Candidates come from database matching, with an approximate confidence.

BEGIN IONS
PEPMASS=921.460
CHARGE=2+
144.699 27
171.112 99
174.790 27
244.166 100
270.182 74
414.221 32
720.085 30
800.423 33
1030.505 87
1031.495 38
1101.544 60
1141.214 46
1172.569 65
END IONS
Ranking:
1. AVVAEEAAATEEVE(cam)AAPK (less likely, 20%)
2. AVVAEEAAATEE(cam)VEAAPK (less likely, 15%)
3. something else (more likely than not, 65%)
Positional isomers that this scan does not fully resolve.
Measured neutral mass: 1840.905 Da
Peak annotations under the best match:
- b2, 171.112
- y2, 244.166
- b3, 270.182
- y7, 800.423
- y9, 1030.505
- y10, 1101.544
- y11, 1172.569

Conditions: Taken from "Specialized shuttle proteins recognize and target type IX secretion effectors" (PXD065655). The sample originates from Flavobacterium johnsoniae. The sample: strain: CJ1827 (streptomycin-resistant derivative of ATCC 17061); material: cell lysate; medium: Casitone Yeast Extract (CYE); extract: anti-GFP co-immunoprecipitation after DSSO cross-linking. The digestion used trypsin. Acquired on Q Exactive Plus. These are deconvoluted peaks, so an ion of higher charge, the precursor included, can appear at its 1+ m/z.